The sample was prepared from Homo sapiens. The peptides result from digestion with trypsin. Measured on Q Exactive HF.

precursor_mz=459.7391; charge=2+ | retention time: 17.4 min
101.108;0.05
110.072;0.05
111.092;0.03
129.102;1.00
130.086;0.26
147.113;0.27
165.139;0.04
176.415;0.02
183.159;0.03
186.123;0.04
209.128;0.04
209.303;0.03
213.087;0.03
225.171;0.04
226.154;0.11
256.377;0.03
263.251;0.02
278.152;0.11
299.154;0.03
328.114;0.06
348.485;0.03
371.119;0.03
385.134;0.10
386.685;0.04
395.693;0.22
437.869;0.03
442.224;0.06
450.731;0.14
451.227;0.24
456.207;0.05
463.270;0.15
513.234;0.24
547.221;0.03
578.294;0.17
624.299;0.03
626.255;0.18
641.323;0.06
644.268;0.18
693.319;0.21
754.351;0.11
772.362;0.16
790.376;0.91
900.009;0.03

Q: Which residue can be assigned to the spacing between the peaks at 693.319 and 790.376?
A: The interval measures 97.057 and matches proline (P), residue mass 97.053.

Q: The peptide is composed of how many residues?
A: It contains 8 residues.

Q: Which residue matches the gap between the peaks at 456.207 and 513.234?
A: The match is glycine (G): gap 57.027, residue mass 57.021.

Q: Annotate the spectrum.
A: y1-18 at 129.102, y7 at 790.376, y1 at 147.113, y1-17 at 130.086, b5 at 513.234, prec-17(2+) at 451.227, y7(2+) at 395.693, y6 at 693.319, internal PDDGKM at 644.268, y5 at 578.294, b7 at 772.362, y4 at 463.270, prec-18(2+) at 450.731, y2 at 278.152, b7-18 at 754.351, b2 at 226.154, internal PDDG at 385.134, b6 at 641.323, internal PDD at 328.114, b4 at 456.207, a1 at 101.108, b2-17 at 209.128, b7(2+) at 386.685, internal GK at 186.123, internal PD at 213.087, b6-17 at 624.299

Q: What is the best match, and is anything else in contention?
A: KPDDGKMK
How sure: almost certain, 99%
Next best: none

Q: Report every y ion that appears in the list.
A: y1, y2, y4, y5, y6 and y7.

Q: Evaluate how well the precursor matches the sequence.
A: The calculated m/z equals 459.7393; accordingly, the error equals -0.4 ppm.